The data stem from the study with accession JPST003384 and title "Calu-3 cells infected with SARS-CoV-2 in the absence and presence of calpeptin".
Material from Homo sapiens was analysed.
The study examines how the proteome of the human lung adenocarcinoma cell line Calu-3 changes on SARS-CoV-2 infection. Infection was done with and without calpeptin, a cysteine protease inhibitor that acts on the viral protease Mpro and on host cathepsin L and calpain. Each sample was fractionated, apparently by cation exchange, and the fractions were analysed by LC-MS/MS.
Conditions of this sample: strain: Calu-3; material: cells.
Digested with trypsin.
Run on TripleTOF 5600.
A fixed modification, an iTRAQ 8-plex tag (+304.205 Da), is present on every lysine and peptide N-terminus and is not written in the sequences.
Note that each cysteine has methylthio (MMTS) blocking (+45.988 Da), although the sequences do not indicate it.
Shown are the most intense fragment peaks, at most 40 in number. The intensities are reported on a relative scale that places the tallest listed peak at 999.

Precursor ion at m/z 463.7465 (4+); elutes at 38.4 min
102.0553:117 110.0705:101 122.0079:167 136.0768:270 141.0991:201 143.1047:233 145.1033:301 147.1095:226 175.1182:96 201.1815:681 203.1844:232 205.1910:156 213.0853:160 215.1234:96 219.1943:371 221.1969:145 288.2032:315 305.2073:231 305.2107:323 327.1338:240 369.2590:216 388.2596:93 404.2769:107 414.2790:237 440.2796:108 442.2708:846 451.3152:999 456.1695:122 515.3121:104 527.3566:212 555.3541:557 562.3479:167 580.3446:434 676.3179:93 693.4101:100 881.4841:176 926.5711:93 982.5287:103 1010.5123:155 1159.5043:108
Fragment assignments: 451.3152 [y1], 442.2708 [b1], 555.3541 [b2], 305.2107 [intact tag], 414.2790 [a1], 527.3566 [a2], 881.4841 [b5], 562.3479 [y2-H2O], 1010.5123 [b6], 456.1695 [int PDNE], 102.0553 [imm(E)], 1159.5043 [b7], 110.0705 [imm(H)]
Best hit: HLPDNECIEK
Match confidence: near certain
Lower-ranked matches: none
Source protein: Arginine--tRNA ligase, cytoplasmic (RARS1, P54136)
Residues: 144-153